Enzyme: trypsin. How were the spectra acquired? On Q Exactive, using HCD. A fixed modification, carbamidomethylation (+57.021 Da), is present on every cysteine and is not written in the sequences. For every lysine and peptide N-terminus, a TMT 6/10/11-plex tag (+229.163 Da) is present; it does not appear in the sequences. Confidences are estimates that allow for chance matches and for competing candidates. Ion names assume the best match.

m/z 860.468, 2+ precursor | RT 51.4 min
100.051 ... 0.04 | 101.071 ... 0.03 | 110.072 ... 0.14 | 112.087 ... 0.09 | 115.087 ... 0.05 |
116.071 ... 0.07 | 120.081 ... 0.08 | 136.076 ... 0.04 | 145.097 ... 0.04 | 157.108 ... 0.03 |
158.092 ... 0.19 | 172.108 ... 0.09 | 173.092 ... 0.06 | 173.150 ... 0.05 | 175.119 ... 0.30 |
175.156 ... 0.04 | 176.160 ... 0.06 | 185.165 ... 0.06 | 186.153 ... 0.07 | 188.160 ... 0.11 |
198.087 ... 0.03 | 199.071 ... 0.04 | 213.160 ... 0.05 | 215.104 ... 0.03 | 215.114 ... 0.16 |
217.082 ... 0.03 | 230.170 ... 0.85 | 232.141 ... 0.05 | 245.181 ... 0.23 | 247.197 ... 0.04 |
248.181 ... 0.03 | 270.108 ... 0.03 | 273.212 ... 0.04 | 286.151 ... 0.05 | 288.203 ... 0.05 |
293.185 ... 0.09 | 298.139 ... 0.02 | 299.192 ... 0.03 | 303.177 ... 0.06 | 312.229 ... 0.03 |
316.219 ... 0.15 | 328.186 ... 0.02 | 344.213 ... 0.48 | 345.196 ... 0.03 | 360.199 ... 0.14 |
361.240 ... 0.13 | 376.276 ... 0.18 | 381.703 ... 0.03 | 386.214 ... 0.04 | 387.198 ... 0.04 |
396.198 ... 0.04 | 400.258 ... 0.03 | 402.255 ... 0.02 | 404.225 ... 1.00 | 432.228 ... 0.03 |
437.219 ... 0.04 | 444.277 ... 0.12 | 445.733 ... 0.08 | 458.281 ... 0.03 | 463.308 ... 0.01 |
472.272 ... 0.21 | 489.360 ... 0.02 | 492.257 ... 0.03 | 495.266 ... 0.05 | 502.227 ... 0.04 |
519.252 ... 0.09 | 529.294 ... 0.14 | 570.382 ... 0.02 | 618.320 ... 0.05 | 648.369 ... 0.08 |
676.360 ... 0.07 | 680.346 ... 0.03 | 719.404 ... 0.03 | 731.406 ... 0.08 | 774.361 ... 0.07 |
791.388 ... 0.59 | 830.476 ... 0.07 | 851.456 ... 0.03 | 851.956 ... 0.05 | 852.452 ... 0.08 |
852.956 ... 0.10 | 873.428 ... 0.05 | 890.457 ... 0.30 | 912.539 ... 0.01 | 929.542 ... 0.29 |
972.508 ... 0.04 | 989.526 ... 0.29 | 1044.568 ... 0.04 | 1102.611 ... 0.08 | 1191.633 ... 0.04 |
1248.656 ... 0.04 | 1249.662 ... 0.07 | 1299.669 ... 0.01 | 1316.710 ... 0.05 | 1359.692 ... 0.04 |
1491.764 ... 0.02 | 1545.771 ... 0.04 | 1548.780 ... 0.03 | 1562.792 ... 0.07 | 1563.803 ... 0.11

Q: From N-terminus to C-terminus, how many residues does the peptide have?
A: 14 amino acid residues.

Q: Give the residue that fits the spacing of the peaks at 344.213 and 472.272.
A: Observed 128.059, residue mass 128.059, matched to glutamine (Q).

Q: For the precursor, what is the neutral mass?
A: 1718.921 Da, calculated as (m/z − 1.00728) × 2.

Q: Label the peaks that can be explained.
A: 175.119 [y1], 232.141 [y2], 303.177 [y3], 404.225 [y4], 519.252 [y5], 618.320 [y6], 731.406 [y7], 830.476 [y8], 929.542 [y9], 1044.568 [y10], 1191.633 [y11], 1248.656 [y12], 344.213 [b1], 472.272 [b2], 529.294 [b3], 676.360 [b4], 791.388 [b5], 890.457 [b6], 989.526 [b7], 1102.611 [b8], 1316.710 [b10], 157.108 [y1-H2O], 158.092 [y1-NH3], 215.114 [y2-NH3], 286.151 [y3-NH3], 386.214 [y4-H2O], 387.198 [y4-NH3], 502.227 [y5-NH3], 1359.692 [y13-NH3], 680.346 [y13-NH3^2], 774.361 [b5-NH3], 873.428 [b6-NH3], 972.508 [b7-NH3], 1299.669 [b10-NH3], 316.219 [a1], 444.277 [a2], 648.369 [a4], 851.456 [precursor-H2O^2], 851.956 [precursor-NH3^2], 145.097 [int TA-CO], 173.092 [int TA], 185.165 [int VL-CO], 199.071 [int DT-H2O], 213.160 [int VL], 215.104 [int DV], 217.082 [int DT], 312.229 [int VVL], 328.186 [int LVD], 101.071 [immonium Q], 112.087 [immonium R-NH3], 120.081 [immonium F], 230.170 [whole tag], 852.452 [precursor-NH3^2 iso1], 852.956 [precursor-NH3^2 iso2], 1249.662 [y12 iso1]

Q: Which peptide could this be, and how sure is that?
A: NQGFDVVLVDTAGR 0.99

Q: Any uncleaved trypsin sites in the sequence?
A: No.

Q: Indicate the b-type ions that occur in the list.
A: b1, b2, b3, b4, b5, b6, b7, b8 and b10.

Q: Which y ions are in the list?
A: y1, y2, y3, y4, y5, y6, y7, y8, y9, y10, y11 and y12.

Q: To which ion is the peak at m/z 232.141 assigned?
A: m/z 232.141 = y2; the last 2 residues (GR), charge 1+.